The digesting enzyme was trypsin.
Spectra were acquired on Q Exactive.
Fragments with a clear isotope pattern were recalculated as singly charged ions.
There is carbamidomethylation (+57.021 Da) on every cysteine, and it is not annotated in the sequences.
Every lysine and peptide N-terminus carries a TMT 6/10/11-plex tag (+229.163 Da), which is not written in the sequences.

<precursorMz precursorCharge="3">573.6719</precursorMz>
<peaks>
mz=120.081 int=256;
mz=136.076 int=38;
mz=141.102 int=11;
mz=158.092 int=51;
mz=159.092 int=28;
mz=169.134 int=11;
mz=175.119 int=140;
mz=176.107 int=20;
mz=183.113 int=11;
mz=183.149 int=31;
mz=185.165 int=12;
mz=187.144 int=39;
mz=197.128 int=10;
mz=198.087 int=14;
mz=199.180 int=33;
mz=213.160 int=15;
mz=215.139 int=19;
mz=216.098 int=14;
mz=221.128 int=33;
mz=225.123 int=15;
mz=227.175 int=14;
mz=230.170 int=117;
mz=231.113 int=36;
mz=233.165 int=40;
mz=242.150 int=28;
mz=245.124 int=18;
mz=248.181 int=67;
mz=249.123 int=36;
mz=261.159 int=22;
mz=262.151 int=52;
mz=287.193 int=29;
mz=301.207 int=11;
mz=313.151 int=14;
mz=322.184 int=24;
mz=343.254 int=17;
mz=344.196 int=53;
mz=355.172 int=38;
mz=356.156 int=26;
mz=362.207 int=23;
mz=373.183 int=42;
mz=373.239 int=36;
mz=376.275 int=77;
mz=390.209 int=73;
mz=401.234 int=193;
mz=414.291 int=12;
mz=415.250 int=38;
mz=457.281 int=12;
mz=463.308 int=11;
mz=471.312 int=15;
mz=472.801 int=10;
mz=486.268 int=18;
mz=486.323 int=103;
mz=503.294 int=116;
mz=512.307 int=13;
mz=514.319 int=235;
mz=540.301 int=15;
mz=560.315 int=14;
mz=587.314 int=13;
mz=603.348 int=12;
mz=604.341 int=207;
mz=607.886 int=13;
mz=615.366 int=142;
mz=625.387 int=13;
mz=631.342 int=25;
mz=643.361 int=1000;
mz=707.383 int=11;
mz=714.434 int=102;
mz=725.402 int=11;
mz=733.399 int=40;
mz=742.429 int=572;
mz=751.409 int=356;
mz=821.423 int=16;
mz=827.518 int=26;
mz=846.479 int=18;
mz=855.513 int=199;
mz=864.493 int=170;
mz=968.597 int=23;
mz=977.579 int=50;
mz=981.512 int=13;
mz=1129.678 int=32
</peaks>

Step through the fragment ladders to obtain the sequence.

The precursor appears at m/z 573.6719 with charge 3+; its neutral mass is 1717.994 Da.

y ladder, starting at 19.018 for water plus a proton, read from the C-terminus:
y1 175.119: +156.101 = R
y2 262.151: +87.032 = S
y3 390.209: +128.058 = Q
y4 503.294: +113.085 = L/I
y5 604.341: +101.047 = T
y6 751.409: +147.068 = F
y7 864.493: +113.084 = L/I
y8 977.579: +113.086 = L/I
Gap between the last y ion and the whole peptide (MH+): 741.42 = an unassigned stretch

b series | from N-terminus | start H+ (1.007):
b1 287.193: +286.186 = G with the terminal +229.16
b2 401.234: +114.041 = N
b3 514.319: +113.085 = L/I
b4 643.361: +129.042 = E
b5 742.429: +99.068 = V
b6 855.513: +113.084 = L/I
b7 968.597: +113.084 = L/I

It matches GNLEVLLFTIQSR, which is 1717.993 Da by calculation. Note that the steps do not separate L from I.

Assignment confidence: 99%
Peak assignments: [(643.361, "b4+"), (742.429, "b5+"), (751.409, "y6+"), (120.081, "imm(F)"), (514.319, "b3+"), (604.341, "y5+"), (855.513, "b6+"), (401.234, "b2+"), (864.493, "y7+"), (615.366, "a4+"), (175.119, "y1+"), (230.170, "whole tag"), (503.294, "y4+"), (486.323, "a3+"), (714.434, "a5+"), (390.209, "y3+"), (344.196, "int(LFT-H2O)"), (262.151, "y2+"), (158.092, "y1-NH3+"), (977.579, "y8+"), (373.183, "y3-NH3+"), (733.399, "y6-H2O+"), (233.165, "int(LF-CO)"), (187.144, "int(TI-CO)"), (231.113, "int(FT-H2O)"), (249.123, "int(FT)"), (373.239, "a2+"), (221.128, "int(FT-CO)"), (199.180, "int(LL-CO)"), (287.193, "b1+"), (242.150, "int(IQ)"), (827.518, "a6+"), (968.597, "b7+"), (362.207, "int(LFT)"), (261.159, "int(LF)"), (215.139, "int(TI)"), (245.124, "y2-NH3+"), (486.268, "y4-NH3+"), (846.479, "y7-H2O+"), (213.160, "int(VL)"), (198.087, "int(QS-H2O)"), (216.098, "int(QS)"), (227.175, "int(LL)"), (587.314, "y5-NH3+"), (185.165, "int(VL-CO)"), (603.348, "y10++"), (725.402, "b5-NH3+"), (197.128, "int(TI-H2O)")]